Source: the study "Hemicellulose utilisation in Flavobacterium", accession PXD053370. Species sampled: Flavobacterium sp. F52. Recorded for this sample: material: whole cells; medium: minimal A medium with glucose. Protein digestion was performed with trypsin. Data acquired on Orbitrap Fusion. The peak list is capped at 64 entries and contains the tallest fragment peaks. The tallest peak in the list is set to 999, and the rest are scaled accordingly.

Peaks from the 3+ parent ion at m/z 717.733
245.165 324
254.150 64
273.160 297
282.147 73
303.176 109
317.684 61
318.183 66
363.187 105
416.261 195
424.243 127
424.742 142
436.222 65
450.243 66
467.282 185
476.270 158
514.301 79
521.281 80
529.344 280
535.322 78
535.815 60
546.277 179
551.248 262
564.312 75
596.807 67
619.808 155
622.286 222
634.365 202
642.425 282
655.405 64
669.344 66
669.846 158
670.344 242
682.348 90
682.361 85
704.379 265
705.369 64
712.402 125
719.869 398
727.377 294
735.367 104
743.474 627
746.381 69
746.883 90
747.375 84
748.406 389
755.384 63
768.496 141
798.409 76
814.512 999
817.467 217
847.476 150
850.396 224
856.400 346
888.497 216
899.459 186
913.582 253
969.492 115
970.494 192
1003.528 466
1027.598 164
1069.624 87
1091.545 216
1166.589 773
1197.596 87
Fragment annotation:
303.18 → y2 +QR
416.26 → y3 +I
529.34 → y4 +L
642.43 → y5 +L
743.47 → y6 +T
814.51 → y7 +A
913.58 → y8 +V
450.24 → b4
521.28 → b5 +A
634.37 → b6 +L
317.68 → b6^2
748.41 → b7 +N
847.48 → b8 +V
424.24 → b8^2
1091.55 → b10 +ED
546.28 → b10^2
619.81 → b11^2 +F
669.34 → b12^2 +V
755.38 → b14^2 +AT
746.38 → b14-H2O^2
318.18 → int. FVA
746.88 → b14-H2O^2 13C
Leading candidate: HLAQALNVEDFVATLLIQR 99%
Modifications: none | Formula: C97H159N27O28 | Explained intensity: 39% | Backbone bonds with an ion: 13 of 18 | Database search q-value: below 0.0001 | Neutral mass: 2150.177 Da | Residues whose order the peaks leave open: H1-Q4, E9-D10, Q18-R19